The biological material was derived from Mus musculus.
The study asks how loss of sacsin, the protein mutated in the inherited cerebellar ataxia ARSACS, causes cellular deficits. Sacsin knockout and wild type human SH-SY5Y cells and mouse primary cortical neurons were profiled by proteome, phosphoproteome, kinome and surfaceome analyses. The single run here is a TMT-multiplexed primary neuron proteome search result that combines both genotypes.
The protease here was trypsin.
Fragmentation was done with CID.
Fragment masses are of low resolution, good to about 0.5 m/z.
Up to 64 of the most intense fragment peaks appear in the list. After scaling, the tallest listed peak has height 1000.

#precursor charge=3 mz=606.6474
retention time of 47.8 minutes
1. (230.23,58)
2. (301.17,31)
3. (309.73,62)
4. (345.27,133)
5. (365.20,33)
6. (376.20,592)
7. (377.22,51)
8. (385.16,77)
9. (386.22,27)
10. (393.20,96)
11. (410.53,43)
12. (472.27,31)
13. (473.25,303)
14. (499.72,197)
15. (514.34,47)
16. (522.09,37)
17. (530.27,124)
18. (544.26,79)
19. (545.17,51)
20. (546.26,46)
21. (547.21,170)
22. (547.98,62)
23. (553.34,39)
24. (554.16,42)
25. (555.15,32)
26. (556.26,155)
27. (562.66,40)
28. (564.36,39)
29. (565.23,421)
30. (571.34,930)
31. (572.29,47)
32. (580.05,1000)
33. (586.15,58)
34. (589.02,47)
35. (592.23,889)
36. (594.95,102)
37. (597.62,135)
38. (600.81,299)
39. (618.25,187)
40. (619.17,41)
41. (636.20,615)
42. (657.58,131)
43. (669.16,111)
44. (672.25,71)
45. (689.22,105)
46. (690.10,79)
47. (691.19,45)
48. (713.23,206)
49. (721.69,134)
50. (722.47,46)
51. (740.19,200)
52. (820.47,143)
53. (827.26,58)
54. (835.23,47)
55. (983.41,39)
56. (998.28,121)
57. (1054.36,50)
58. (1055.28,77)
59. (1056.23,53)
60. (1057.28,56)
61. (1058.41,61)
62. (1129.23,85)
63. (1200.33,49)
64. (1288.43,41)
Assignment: [+229.1629]-AQLFFYEAY[+79.9663]K[+229.1629] - fairly high
Elemental formula: C80[13C]8H127N14[15N]2O23P
Calculated mass: 1816.9207 Da
Matched intensity: 18%
Bond coverage: 3 of 9
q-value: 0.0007
Protein match: Uncharacterized protein (Triml1, Q6R5C3)
Position in protein: 4-13
Organism: Mus musculus
Explained peaks: y1 at 376.20, b1 at 301.17, b4 at 689.22, b4++ at 345.27, b9++ at 721.69, a3 at 514.34, y6++ or b7++ at 565.23, b9-H2O++ or b9-NH3++ at 713.23, y1 iso1 at 377.22